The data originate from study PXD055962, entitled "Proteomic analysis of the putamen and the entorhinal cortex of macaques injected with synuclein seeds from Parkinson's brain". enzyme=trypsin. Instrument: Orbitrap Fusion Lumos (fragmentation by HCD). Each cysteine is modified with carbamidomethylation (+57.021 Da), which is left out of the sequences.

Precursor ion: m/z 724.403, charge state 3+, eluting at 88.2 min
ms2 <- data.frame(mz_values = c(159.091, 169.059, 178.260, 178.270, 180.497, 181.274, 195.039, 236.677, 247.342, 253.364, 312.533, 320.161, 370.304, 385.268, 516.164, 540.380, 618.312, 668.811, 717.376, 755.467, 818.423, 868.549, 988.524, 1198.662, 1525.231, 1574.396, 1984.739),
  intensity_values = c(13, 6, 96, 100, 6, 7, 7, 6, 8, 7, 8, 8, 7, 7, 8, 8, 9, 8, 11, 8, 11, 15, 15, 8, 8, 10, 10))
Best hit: KGLTLIELWEGLTVDDIQK
Certainty: 90%
Runners-up: none found
Modifications: none
Molecular formula: C99H163N23O31
Backbone bonds with an ion: 6 of 18
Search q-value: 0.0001
Peak identities: imm(W) = 159.091, y5 = 618.312, y6 = 717.376, b7 = 755.467, y7 = 818.423, b8 = 868.549, y9 = 988.524